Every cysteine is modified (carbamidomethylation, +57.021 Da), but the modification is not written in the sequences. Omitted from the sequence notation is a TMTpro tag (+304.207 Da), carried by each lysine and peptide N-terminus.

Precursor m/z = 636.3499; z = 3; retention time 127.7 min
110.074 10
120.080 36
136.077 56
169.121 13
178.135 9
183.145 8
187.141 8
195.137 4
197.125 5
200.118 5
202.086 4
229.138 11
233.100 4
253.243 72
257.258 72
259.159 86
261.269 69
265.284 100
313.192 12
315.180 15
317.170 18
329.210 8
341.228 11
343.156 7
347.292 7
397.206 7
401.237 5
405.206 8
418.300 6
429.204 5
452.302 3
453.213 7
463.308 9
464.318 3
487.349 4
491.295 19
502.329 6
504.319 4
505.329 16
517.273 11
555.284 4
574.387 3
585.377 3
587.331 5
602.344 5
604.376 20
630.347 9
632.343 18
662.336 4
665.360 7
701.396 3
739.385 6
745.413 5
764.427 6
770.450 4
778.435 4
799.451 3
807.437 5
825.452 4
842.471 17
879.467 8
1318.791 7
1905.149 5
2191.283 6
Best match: WIPSNYPITENIR (good)
Calculated mass: 1906.0273 Da
Mass error: +0.3 ppm
Explained intensity: 17%
Backbone bonds with an ion: 5 of 12
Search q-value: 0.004
Interpreted peaks: 632.343 y5, 745.413 y6 +I, 842.471 y7 +P, 491.295 b1 +W, 604.376 b2 +I, 825.452 y7-NH3, 770.450 b4-H2O, 463.308 a1, 630.347 precursor-H2O+++, 136.077 imm(Y)

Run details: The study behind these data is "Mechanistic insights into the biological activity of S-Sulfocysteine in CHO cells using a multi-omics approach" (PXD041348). The sample derives from Cricetulus griseus. Recorded for this sample: run type: fraction series; strain: CHO-K1 GS; material: cells; extract: tryptic peptides, high pH reversed-phase fraction; fraction: fraction 3. Enzyme used for proteolysis: trypsin. The instrument in this experiment was timsTOF Pro.